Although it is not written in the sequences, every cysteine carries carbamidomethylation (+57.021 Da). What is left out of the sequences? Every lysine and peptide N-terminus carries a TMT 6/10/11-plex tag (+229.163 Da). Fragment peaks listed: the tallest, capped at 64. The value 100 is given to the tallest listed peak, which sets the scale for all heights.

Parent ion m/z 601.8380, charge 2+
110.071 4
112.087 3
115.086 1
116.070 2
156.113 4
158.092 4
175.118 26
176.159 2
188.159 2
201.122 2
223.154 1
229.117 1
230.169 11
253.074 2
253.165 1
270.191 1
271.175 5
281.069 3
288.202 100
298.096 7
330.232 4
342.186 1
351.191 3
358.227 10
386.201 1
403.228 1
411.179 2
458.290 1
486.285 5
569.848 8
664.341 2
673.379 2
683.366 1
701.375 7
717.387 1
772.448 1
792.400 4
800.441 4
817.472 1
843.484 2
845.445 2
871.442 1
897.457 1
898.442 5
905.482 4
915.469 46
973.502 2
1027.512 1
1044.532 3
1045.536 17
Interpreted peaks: 288.202 y2, 915.469 b6, 175.118 y1, 230.169 cleaved tag, 358.227 b1, 701.375 b4, 271.175 y2-NH3, 486.285 b2, 898.442 b6-NH3, 158.092 y1-NH3, 330.232 a1, 800.441 b5, 112.087 imm. R-NH3, 673.379 a4, 845.445 y7, 201.122 TV internal, 458.290 a2, 717.387 y6, 897.457 b6-H2O, 772.448 a5, 386.201 y3-NH3, 229.117 DI internal, 270.191 y2-H2O, 683.366 b4-H2O, 403.228 y3
Rank 1: QQNTVDIR (confident, 99%)
Elemental formula: C47[13C]4H88N15[15N]O17
Mass error: -0.3 ppm
Intensity explained: 75%
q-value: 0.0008
Source protein: Uncharacterized protein (NEMVEDRAFT_v1g233708, A7SXU0)
Protein positions: 242-249
Precursor neutral mass: 1201.661 Da
Residues the ladder does not order: N3-T4

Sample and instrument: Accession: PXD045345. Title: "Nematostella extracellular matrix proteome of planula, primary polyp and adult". Sample origin: Nematostella vectensis. Conditions of this sample: material: decellularized mesoglea (extracellular matrix). The peptides result from digestion with trypsin. MS/MS acquired on Q Exactive.